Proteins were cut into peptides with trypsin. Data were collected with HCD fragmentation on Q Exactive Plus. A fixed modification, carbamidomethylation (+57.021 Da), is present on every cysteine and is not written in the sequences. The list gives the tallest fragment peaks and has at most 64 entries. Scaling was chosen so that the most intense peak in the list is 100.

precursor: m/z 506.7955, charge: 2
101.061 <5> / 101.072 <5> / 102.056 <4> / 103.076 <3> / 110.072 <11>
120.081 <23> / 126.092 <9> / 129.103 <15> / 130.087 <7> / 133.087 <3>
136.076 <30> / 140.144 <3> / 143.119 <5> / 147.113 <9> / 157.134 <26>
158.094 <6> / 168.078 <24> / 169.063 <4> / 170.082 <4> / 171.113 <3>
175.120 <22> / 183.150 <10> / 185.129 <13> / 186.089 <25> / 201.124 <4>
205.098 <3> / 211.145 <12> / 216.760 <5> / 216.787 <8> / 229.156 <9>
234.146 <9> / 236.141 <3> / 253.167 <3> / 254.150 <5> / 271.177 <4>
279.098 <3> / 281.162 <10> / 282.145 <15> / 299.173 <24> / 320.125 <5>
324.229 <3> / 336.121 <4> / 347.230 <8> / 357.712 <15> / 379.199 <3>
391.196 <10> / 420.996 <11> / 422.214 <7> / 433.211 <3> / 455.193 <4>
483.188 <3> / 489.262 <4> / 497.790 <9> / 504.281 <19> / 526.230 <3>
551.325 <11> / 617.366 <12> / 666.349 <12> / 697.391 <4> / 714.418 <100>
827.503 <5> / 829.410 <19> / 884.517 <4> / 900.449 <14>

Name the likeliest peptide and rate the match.
- QGIPLITDR	99%

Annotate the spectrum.
175.120 [y1 +R], 391.196 [y3 +TD], 504.281 [y4 +I], 617.366 [y5 +L], 714.418 [y6 +P], 357.712 [y6(2+)], 827.503 [y7 +I], 884.517 [y8 +G], 186.089 [b2 +QG], 299.173 [b3 +I], 697.391 [y6-17], 168.078 [b2-18], 169.063 [b2-17], 281.162 [b3-18], 282.145 [b3-17], 379.199 [b4-17], 101.072 [a1], 158.094 [a2], 271.177 [a3], 497.790 [precursor-18(2+)], 143.119 [internal-GI-28], 171.113 [internal-GI], 183.150 [internal-IP-28], 211.145 [internal-IP], 324.229 [internal-IPL]

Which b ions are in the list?
b2 and b3.

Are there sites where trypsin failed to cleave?
None.